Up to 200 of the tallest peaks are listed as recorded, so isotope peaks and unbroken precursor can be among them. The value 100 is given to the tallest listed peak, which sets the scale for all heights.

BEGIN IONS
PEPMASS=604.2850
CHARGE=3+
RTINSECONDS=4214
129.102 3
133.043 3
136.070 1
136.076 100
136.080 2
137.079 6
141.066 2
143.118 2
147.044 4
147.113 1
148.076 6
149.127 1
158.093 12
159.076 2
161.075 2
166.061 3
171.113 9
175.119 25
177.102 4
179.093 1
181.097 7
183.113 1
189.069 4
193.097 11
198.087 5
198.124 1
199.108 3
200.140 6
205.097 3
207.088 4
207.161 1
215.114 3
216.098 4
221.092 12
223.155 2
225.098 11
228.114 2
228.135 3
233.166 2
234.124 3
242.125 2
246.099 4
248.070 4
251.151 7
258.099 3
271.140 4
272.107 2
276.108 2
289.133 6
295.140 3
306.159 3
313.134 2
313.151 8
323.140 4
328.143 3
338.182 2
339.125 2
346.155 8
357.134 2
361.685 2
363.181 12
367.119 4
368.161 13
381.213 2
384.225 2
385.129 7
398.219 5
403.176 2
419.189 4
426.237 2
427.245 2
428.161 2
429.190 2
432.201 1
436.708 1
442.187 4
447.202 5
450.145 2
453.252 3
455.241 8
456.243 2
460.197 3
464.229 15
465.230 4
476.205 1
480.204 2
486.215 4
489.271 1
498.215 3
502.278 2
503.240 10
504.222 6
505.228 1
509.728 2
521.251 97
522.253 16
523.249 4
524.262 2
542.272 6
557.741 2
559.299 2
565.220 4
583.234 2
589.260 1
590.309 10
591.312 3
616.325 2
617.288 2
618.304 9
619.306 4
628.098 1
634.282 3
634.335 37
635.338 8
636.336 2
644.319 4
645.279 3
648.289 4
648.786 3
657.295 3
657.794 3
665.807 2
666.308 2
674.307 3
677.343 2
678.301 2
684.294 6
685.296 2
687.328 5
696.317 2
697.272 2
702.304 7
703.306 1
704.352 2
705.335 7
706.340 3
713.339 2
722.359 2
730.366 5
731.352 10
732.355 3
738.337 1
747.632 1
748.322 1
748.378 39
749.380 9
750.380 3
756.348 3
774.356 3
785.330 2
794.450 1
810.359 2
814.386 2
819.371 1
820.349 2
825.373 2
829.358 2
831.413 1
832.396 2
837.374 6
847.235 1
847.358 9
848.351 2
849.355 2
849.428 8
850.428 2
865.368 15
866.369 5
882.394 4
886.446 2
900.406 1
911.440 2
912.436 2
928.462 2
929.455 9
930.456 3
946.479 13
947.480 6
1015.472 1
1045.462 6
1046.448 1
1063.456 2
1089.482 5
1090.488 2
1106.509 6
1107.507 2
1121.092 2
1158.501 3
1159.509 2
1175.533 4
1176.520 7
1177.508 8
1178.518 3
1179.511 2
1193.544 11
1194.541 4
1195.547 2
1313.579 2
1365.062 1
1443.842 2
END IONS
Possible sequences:
1. YGFIHSC[Carbamidomethyl]PTNLGTGMR - 0.99
Explained intensity: 78%; Bond coverage: 14 of 15; Residues whose order the peaks leave open: Y1-G2
Peak labels:
133.043 imm. C(cam)
136.076 imm. Y
137.079 imm. Y isotope
141.066 internal GT-H2O
143.118 internal LG-CO
158.093 y1-NH3
159.076 internal GT
161.075 internal GM-CO
171.113 internal LG
175.119 y1
177.102 internal GF-CO
181.097 internal PT-H2O
189.069 internal GM
193.097 a2
198.087 internal TN-H2O
199.108 internal PT
200.140 internal NL-CO
205.097 internal GF
207.088 internal HS-H2O
216.098 internal TN
221.092 b2
223.155 internal IH-CO
225.098 internal HS
228.135 internal NL
248.070 internal SC[Carbamidomethyl]
251.151 internal IH
289.133 y2-NH3
295.140 internal PTN-H2O
306.159 y2
313.151 internal PTN
338.182 internal IHS
346.155 y3-NH3
363.181 y3
367.119 internal HSC[Carbamidomethyl]-H2O
368.161 b3
385.129 internal HSC[Carbamidomethyl]
398.219 internal FIH
426.237 internal PTNL
447.202 y4-NH3
455.241 internal GFIH
456.243 internal GFIH isotope
464.229 y4
465.230 y4 isotope
498.215 internal IHSC[Carbamidomethyl]
503.240 y5-H2O
504.222 y5-NH3
505.228 y5-NH3 isotope
521.251 y5
522.253 y5 isotope
589.260 b10 2+
590.309 a5
591.312 a5 isotope
616.325 y6-H2O
618.304 b5
619.306 b5 isotope
634.335 y6
635.338 y6 isotope
636.336 y6 2nd isotope
657.295 y12-NH3 2+
657.794 y12-NH3 2+ isotope
665.807 y12 2+
666.308 y12 2+ isotope
674.307 b12 2+
677.343 a6
687.328 b6-H2O
705.335 b6
706.340 b6 isotope
713.339 y13-H2O 2+
730.366 y7-H2O
731.352 y7-NH3
732.355 y7-NH3 isotope
748.378 y7
749.380 y7 isotope
750.380 y7 2nd isotope
810.359 b15-NH3 2+
831.413 y8-H2O
832.396 y8-NH3
837.374 a7
847.358 b7-H2O
849.428 y8
850.428 y8 isotope
865.368 b7
866.369 b7 isotope
928.462 y9-H2O
929.455 y9-NH3
930.456 y9-NH3 isotope
946.479 y9
947.480 y9 isotope
1045.462 b9-H2O
1089.482 y10-NH3
1090.488 y10-NH3 isotope
1106.509 y10
1107.507 y10 isotope
1175.533 y11-H2O
1176.520 y11-NH3
1177.508 b10
1178.518 b10 isotope
1193.544 y11
1194.541 y11 isotope
1195.547 y11 2nd isotope
1313.579 y12-NH3

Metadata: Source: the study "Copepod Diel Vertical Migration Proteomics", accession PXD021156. The sample: organism: Pleuromamma xiphias; material: whole body (single copepod); setting: open ocean, subtropical Atlantic, plankton tow. The proteins were cleaved with trypsin. Acquisition details: instrument Q Exactive, fragmentation HCD.